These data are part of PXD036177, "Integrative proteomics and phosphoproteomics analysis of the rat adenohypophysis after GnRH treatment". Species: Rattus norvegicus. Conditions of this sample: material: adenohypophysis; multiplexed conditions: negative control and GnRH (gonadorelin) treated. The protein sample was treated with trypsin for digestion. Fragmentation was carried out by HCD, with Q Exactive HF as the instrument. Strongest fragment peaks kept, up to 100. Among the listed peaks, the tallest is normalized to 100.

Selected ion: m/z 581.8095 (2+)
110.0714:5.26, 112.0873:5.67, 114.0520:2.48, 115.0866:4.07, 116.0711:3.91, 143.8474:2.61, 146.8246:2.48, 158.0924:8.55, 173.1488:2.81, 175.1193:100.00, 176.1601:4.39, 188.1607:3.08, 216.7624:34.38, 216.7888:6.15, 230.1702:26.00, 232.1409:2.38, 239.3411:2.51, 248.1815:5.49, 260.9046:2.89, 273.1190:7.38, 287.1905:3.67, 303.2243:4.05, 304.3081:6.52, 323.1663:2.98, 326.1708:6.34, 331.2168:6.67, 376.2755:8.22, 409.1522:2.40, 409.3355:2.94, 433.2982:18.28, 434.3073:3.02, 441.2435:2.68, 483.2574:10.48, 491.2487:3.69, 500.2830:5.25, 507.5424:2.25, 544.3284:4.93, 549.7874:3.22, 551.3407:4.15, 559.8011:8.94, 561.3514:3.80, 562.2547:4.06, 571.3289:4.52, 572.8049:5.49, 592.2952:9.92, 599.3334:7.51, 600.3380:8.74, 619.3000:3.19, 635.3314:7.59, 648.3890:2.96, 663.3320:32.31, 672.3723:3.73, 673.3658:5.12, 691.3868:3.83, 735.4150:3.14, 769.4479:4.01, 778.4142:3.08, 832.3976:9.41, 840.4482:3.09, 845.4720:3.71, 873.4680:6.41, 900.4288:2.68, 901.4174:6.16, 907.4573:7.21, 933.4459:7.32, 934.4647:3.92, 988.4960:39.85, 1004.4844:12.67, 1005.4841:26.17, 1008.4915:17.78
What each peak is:
175.1193: y1
500.2830: y4
672.3723: y6
832.3976: y7
331.2168: b1
491.2487: b2
592.2952: b3
663.3320: b4
873.4680: b6
988.4960: b7
158.0924: y1-NH3
273.1190: y2-NH3
483.2574: y4-NH3
303.2243: a1
845.4720: a6
572.8049: precursor-H2O^2
326.1708: PLD internal
112.0873: R-NH3 immonium
230.1702: intact tag
Rank 1: [TMT6plex]-TC[Carbamidomethyl]TAPLDR
Estimated probability: 98%
Elemental formula: C45[13C]4H84N13[15N]O16S; Theoretical neutral mass: 1161.6015 Da; Mass error: +2.5 ppm; Share of listed intensity explained: 49%; Backbone bonds with an ion: 6 of 7; Stretches of unproven order: P5-L6